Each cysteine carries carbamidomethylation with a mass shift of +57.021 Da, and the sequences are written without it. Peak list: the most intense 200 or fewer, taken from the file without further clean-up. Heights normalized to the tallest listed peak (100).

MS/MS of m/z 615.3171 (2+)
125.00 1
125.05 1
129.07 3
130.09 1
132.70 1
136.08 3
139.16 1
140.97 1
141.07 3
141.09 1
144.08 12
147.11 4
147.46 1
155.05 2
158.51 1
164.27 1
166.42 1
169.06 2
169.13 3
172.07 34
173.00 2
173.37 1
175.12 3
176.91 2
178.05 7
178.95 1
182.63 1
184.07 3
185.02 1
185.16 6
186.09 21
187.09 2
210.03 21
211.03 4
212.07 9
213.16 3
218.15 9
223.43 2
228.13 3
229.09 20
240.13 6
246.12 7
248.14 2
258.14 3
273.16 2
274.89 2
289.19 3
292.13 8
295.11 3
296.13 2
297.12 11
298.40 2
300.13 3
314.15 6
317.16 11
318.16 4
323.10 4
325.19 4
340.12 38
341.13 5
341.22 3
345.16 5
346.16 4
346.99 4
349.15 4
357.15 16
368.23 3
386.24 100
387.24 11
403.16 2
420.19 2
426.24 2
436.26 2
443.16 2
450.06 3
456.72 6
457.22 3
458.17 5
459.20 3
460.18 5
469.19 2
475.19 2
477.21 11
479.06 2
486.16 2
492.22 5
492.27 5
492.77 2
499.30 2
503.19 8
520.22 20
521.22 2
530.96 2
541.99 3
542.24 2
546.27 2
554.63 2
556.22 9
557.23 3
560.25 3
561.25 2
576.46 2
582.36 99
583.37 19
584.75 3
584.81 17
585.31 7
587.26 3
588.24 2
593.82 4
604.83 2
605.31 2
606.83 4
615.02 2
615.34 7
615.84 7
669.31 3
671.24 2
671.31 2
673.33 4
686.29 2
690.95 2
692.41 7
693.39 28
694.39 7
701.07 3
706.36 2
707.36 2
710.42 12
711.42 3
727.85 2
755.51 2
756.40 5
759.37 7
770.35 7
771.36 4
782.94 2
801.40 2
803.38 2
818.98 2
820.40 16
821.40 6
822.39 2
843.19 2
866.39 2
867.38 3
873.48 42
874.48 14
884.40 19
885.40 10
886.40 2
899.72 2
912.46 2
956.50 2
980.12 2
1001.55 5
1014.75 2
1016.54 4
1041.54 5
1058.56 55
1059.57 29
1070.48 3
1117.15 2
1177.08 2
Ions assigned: 147.11 y1 +K | 218.15 y2 +A | 289.19 y3 +A | 386.24 y4 +P | 582.36 y6 +PV | 710.42 y7 +Q | 873.48 y8 +Y | 1001.55 y9 +Q | 1058.56 y10 +G | 172.07 b1 +(+43.01)-Q | 229.09 b2 +G | 357.15 b3 +Q | 520.22 b4 +Y | 130.09 y1-NH3 | 368.23 y4-H2O | 693.39 y7-NH3 | 1041.54 y10-NH3 | 212.07 b2-NH3 | 340.12 b3-NH3 | 503.19 b4-NH3 | 144.08 a1 | 492.22 a4 | 186.09 internal-GQ | 240.13 internal-PAA | 292.13 internal-QY | 325.19 internal-QPV | 349.15 internal-GQY | 420.19 internal-QYQ | 436.26 internal-PVPAA | 477.21 internal-GQYQ | 136.08 imm(Y) | 187.09 internal-GQ isotope | 341.13 b3-NH3 isotope | 387.24 y4 isotope | 521.22 b4 isotope | 583.37 y6 isotope | 694.39 y7-NH3 isotope | 711.42 y7 isotope | 874.48 y8 isotope | 1059.57 y10 isotope
Likeliest peptide: (+43.01)-QGQYQPVPAAK (85%); another sequence or form (15%)
Modified residues: carbamylation on the N-terminus
Chemical formula: C54H84N16O17
Calculated mass: 1228.6200 Da
Mass error: -0.3 ppm
Intensity explained: 60%
Bonds covered: 9 of 10
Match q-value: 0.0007
Measured neutral mass: 1228.620 Da

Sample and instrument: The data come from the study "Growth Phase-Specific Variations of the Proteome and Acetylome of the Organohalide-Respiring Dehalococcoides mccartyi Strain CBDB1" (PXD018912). Source organism: Dehalococcoides mccartyi CBDB1. Urea lysis with freeze/thaw and sonication, DTT/IAA, trypsin digestion, C18 desalting; acetyl-lysine peptides enriched with PTMScan antibody beads; nanoLC C18 100 min gradient, Orbitrap Fusion or Q Exactive HF, HCD data-dependent acquisition. Sample conditions: strain: CBDB1; material: cells; medium: carbonate-buffered synthetic medium with acetate, hydrogen and 1,2,3-trichlorobenzene. Enzymatic digestion was performed using trypsin.